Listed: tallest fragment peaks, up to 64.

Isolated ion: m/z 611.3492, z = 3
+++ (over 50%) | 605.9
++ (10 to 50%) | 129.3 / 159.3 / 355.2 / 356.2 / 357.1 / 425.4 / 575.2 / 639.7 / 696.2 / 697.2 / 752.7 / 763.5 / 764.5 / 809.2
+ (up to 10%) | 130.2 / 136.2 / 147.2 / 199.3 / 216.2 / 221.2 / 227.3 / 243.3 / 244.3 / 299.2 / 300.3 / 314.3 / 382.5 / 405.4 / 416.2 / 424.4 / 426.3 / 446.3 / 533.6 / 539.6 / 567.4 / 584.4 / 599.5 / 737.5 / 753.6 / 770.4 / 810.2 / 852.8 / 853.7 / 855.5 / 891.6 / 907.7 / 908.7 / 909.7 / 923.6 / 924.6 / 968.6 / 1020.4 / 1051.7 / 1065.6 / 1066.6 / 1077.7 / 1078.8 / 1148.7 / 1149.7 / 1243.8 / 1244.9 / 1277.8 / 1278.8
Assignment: QSLLLEAWKPVSIGYK (very strong, 99%)
Mods: none
Molecular formula: C87H138N20O23
Calculated monoisotopic mass: 1831.0244 Da
Precursor error: +0.8 ppm
Share of listed intensity explained: 48%
Bonds covered: 10 of 15
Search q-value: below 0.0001
Annotated peaks: y1-H2O 129.3 | imm(Y) 136.2 | y1 147.2 | imm(W) 159.3 | b2 216.2 | y7++ 382.5 | b4-H2O 424.4 | b4-NH3 425.4 | b4-NH3 isotope 426.3 | y8++ 446.3 | y9++ 539.6 | y5 567.4 | y10++ or b10-H2O++ 575.2 | y11++ 639.7 | y12++ 696.2 | b7-H2O 737.5 | y13++ 752.7 | y7 763.5 | y7 isotope 764.5 | y14++ 809.2 | y15++ 852.8 | y8 891.6 | b8-H2O 923.6 | y9 1077.7 | y9 isotope 1078.8 | y11 1277.8 | y11 isotope 1278.8

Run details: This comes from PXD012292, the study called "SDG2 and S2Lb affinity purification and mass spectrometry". The material is from Arabidopsis thaliana. Anti-GFP or anti-MYC trap immunoprecipitation from 10-day-old seedlings in modified RIPA buffer; single SDS-PAGE gel slice, in-gel trypsin/LysC digestion; nanoLC C18 100-min gradient on Orbitrap Fusion, HCD MS/MS in ion trap. Conditions of this sample: material: seedlings; time: 10 days old. Proteolysis was carried out with trypsin. Mass spectrometer: Orbitrap Fusion. Fragments were measured at unit resolution, so match them within 0.5 m/z.